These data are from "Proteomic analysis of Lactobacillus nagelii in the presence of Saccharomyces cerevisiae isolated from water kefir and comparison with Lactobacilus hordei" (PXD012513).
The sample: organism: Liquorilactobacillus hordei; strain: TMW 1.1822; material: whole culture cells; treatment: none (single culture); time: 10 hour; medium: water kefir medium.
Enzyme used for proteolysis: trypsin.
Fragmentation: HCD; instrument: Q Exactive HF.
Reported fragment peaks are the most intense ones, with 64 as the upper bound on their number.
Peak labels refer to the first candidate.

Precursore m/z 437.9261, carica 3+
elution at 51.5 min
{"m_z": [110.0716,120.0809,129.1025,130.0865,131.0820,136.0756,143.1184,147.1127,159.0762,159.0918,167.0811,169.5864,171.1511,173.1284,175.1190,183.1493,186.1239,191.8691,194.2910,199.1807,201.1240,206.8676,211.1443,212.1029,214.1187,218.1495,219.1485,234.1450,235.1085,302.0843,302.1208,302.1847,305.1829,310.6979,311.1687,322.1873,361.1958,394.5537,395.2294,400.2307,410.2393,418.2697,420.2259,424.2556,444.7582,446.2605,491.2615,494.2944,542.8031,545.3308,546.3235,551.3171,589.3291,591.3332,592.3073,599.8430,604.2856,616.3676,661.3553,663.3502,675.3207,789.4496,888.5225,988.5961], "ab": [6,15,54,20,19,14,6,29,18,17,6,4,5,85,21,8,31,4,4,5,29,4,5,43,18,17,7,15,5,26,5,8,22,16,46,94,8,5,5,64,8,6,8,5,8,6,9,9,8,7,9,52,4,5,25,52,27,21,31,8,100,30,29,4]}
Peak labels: 147.1127 y1 +K, 218.1495 y2 +A, 305.1829 y3 +S, 418.2697 y4 +I, 546.3235 y5 +Q, 661.3553 y6 +D, 789.4496 y7 +K, 395.2294 y7^2, 888.5225 y8 +V, 444.7582 y8^2, 494.2944 y9^2 +V, 551.3171 y10^2 +N, 599.8430 y11^2 +P, 400.2307 y11^3, 211.1443 b2 +LP, 424.2556 b4 +NV, 129.1025 y1-H2O, 130.0865 y1-NH3, 201.1240 y2-NH3, 542.8031 y10-NH3^2, 591.3332 y11-NH3^2, 183.1493 a2, 311.1687 internal PNV, 410.2393 internal PNVV
Call: LPNVVKDQISAK (high)
Mods: none
Calculated monoisotopic mass: 1310.7558 Da
Explained intensity: 43%
Neutral mass: 1310.756 Da
Another precursor seems to contribute: LLHGQVATAWSK [z=3] - 234.1450 y2, 420.2259 y3, 491.2615 y4, 592.3073 y5, 663.3502 y6